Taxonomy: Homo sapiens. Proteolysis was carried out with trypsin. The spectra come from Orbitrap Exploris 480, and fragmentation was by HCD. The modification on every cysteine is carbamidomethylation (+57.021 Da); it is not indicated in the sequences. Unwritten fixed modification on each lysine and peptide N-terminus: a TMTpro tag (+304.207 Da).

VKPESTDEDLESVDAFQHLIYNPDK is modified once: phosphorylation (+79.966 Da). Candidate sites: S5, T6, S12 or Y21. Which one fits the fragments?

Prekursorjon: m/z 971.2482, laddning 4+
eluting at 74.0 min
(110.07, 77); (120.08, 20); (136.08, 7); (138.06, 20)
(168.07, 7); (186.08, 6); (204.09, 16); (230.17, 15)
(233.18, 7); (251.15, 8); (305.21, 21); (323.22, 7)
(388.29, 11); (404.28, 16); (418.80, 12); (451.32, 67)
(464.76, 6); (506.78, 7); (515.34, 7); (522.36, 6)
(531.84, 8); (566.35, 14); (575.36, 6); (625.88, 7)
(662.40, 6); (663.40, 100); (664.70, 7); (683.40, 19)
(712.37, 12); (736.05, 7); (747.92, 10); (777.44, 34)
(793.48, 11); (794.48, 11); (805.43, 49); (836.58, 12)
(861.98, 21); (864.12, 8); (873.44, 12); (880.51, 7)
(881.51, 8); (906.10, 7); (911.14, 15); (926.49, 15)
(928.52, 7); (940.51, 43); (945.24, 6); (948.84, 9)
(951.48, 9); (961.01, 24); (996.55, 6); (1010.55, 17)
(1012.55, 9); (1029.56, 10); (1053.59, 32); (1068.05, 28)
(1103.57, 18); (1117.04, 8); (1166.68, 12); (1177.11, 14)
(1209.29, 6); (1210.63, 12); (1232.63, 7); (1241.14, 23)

S12 is the site: VKPESTDEDLES(ph)VDAFQHLIYNPDK. For b7(2+) at 683.40, b9(2+) at 805.43 and b10(2+) at 861.98, S12 gives a match and placement on T6 gives none. For b7(2+) at 683.40, b9(2+) at 805.43 and b10(2+) at 861.98, S12 gives a match and placement on S5 gives none. A fit to y5 at 940.51, y6 at 1053.59 and y7 at 1166.68 is obtained with S12 and not with Y21.

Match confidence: firm, 99%
Annotation: y1 (451.32); y2 (566.35); y3 (663.40); y4 (777.44); y5 (940.51); y6 (1053.59); y7 (1166.68); b1 (404.28); b2 (836.58); b2(2+) (418.80); b4(2+) (531.84); b5(2+) (575.36); b6(2+) (625.88); b7(2+) (683.40); b8(2+) (747.92); b9(2+) (805.43); b10(2+) (861.98); b11(2+) (926.49); b14(2+) (1117.04); b18(3+) (906.10); b12-H3PO4(2+) (961.01); b13-H3PO4(2+) (1010.55); b14-H3PO4(2+) (1068.05); b15-H3PO4(2+) (1103.57); b16-H3PO4(2+) (1177.11); b17-H3PO4(2+) (1241.14); HL internal (251.15); Imm-H (110.07); Imm-F (120.08); Imm-Y (136.08); cleaved tag (305.21)